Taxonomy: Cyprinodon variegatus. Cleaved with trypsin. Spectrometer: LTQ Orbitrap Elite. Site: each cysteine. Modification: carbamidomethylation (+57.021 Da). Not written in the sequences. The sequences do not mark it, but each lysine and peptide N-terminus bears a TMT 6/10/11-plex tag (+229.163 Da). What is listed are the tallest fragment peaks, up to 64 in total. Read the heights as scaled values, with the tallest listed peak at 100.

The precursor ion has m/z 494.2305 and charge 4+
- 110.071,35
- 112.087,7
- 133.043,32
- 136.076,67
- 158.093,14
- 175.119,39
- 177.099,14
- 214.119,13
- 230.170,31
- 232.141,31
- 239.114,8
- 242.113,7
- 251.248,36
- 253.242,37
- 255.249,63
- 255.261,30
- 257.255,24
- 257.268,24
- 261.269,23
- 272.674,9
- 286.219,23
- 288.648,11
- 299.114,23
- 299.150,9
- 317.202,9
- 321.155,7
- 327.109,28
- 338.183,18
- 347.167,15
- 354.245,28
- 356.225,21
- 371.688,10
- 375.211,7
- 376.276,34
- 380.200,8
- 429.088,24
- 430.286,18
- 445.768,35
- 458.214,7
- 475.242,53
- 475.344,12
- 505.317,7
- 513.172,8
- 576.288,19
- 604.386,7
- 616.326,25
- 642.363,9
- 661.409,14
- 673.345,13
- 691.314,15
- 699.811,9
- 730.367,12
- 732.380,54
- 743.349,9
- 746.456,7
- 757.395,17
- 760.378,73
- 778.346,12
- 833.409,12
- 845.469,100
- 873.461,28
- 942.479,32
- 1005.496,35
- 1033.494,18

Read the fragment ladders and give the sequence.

Charge 4+ and m/z 494.2305 put the neutral mass of the precursor at 1972.893 Da.

y ladder (C-terminus first), start = water + proton (19.018):
y1 175.119: +156.101 = R
y2 338.183: +163.064 = Y
y3 475.242: +137.059 = H
y4 576.288: +101.046 = T
y5 691.314: +115.026 = D
y6 778.346: +87.032 = S
From: last y ion; to: whole peptide (MH+); difference: 1195.55 = an unread stretch

b ions in order from the N-terminus, measured from a proton (1.007):
b ion 616.326: +615.319 = an unread stretch
b ion 673.345: +57.019 = G
b ion 760.378: +87.033 = S
b ion 873.461: +113.083 = L/I
b ion 1033.494: +160.033 = C(+57.02)

Given the precursor mass, the b ion at 1033.494 and the y ion at 778.346 break bonds that are 163.07 apart: Y

Putting the steps together: {615.319}GSLCYSDTHYR. This is not a full sequence. Any L could be I.

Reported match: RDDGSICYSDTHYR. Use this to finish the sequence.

- (tmt)-RDD: calculated 615.318, observed 615.319
Whole peptide: calculated 1972.890 Da, measured 1972.893.

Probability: 99%
Explained peaks:
a6+	845.469
b5+	760.378
Imm-Y	136.076
a5+	732.380
y3+	475.242
y1+	175.119
Imm-H	110.071
a7+	1005.496
Imm-C(cam)	133.043
intact tag	230.170
b6+	873.461
b3+	616.326
y4+	576.288
b7+	1033.494
y2+	338.183
y5+	691.314
y1-NH3+	158.093
b4+	673.345
y6+	778.346
y4++	288.648
b5-H2O++	371.688
b5-NH3+	743.349
b10++	699.811
y3-NH3+	458.214
y2-NH3+	321.155
Imm-R-NH3	112.087